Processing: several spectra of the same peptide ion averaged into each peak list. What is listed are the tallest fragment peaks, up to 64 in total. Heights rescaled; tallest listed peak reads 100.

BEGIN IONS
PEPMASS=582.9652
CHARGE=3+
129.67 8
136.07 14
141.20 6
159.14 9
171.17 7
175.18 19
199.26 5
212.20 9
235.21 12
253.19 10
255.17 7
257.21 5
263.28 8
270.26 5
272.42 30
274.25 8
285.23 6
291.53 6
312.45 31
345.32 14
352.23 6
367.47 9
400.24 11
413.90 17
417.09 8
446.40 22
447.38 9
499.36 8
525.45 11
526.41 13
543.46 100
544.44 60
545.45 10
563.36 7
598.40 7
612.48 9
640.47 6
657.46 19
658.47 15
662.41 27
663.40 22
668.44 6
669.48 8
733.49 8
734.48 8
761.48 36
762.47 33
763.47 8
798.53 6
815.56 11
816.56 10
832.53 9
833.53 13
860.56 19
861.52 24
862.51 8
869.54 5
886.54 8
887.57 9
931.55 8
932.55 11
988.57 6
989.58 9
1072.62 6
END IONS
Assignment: VYFHDVVAGTN(deam)PTAVR
Probability: 0.99
PTMs: deamidation on N11
Chemical formula: C79H119N21O24
Monoisotopic mass: 1745.8737 Da
Bonds covered: 13 of 15
Order taken from the database: V1-Y2, H4-D5
Peaks accounted for: 136.07 -> imm Y, 175.18 -> y1, 235.21 -> a2, 257.21 -> y2-NH3, 263.28 -> b2, 272.42 -> y5++, 274.25 -> y2, 345.32 -> y3, 446.40 -> y4, 525.45 -> y5-H2O, 526.41 -> y5-NH3, 543.46 -> y5, 640.47 -> y6-H2O, 658.47 -> y6, 662.41 -> b5, 669.48 -> y13++, 733.49 -> a6, 761.48 -> b6, 798.53 -> y8-H2O, 815.56 -> y15-H2O++, 832.53 -> a7, 860.56 -> b7, 869.54 -> y9-H2O, 887.57 -> y9, 931.55 -> b8, 988.57 -> b9

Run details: Sampled organism(s): Zea mays. Spectra were acquired by HCD fragmentation. Expect fragment mass errors of up to 0.5 m/z.